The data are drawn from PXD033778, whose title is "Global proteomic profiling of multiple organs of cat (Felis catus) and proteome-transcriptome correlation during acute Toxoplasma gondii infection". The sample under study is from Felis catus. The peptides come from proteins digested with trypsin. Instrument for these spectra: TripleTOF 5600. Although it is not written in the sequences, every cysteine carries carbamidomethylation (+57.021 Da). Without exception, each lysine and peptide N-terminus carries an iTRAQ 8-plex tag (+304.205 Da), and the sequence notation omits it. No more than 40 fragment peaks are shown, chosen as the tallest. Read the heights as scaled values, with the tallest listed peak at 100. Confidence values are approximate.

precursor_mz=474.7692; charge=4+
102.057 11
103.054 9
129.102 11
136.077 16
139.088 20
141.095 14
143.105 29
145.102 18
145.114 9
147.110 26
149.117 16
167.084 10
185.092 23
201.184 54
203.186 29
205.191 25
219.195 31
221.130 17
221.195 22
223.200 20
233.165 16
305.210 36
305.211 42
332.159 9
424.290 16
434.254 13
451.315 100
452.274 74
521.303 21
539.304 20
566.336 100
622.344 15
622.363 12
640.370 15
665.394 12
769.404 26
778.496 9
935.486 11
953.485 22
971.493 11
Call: FSTETTFLVDK [near certain]
Mods: only the fixed ones; Molecular formula: C73[13C]14H138N18[15N]2O26; Bond coverage: 8 of 10; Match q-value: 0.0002
Marked peaks: y1 451.315, y2 566.336, b1 452.274, whole tag 305.211, b4 769.404, b6-H2O 953.485, b2-H2O 521.303, b2 539.304, a1 424.290, b3-H2O 622.344, b3 640.370, b6 971.493, y4 778.496